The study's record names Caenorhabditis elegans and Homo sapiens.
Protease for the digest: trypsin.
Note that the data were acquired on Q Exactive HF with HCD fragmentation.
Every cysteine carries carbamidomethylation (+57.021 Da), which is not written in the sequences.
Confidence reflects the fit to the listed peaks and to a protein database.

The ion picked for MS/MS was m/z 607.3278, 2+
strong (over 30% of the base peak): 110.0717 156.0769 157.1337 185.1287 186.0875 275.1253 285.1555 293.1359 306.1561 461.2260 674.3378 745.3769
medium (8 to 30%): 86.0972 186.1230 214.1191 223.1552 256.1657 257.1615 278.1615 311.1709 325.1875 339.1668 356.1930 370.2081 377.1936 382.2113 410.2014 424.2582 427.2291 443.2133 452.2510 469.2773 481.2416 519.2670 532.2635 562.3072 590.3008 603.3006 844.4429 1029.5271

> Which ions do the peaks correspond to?
imm L/I: 86.10
imm H: 110.07
y1: 156.08
a2: 157.13
b2: 185.13
int AN: 186.09
int NV-CO: 186.12
int NV: 214.12
b3: 256.17
y2-H2O: 275.13
int ANV: 285.16
y2: 293.14
int PAH: 306.16
int AAAP: 311.17
int ANVA: 356.19
b4: 370.21
int APAH: 377.19
y4-H2O: 443.21
b5-NH3: 452.25
y4: 461.23
b5: 469.28
y5: 532.26
y6: 603.30
y7: 674.34
y8: 745.38
y9: 844.44
y11: 1029.53

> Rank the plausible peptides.
AIANVAAAAPAHH, probability 0.99